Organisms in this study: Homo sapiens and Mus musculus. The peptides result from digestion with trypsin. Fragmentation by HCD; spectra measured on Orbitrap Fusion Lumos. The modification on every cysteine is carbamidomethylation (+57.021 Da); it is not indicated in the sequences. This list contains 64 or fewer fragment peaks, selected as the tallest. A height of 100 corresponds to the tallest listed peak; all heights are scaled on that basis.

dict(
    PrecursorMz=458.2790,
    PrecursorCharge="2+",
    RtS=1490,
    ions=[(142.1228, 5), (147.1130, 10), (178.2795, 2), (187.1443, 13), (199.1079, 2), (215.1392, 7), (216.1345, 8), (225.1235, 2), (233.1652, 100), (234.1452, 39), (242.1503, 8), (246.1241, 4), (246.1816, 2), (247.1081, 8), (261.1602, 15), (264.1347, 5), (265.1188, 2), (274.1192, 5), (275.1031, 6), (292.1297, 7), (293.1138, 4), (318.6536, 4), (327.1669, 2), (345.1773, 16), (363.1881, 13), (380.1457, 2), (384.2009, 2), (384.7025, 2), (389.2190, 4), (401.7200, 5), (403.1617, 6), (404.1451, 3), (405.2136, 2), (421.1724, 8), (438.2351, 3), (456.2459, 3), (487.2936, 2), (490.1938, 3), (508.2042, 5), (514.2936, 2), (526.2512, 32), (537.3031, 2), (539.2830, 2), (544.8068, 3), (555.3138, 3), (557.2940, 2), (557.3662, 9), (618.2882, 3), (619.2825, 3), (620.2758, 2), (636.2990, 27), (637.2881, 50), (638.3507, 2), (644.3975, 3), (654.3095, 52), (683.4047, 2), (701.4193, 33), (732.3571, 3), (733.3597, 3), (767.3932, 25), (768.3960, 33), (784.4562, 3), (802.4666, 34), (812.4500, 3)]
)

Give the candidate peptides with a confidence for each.
ITGSPTLVK
Confidence: 0.99

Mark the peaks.
802.4666: y8 | 701.4193: y7 | 187.1443: a2 | 147.1130: y1 | 557.3662: y5 | 215.1392: b2 | 784.4562: y8-H2O | 456.2459: b5 | 438.2351: b5-H2O | 644.3975: y6 | 557.2940: b6 | 683.4047: y7-H2O | 539.2830: b6-H2O | 246.1816: y2
Probably co-isolated: FLQYESK (2+), giving 234.1452: y2 | 261.1602: b2 | 363.1881: y3 | 389.2190: b3 | 526.2512: y4 | 654.3095: y5 | 767.3932: y6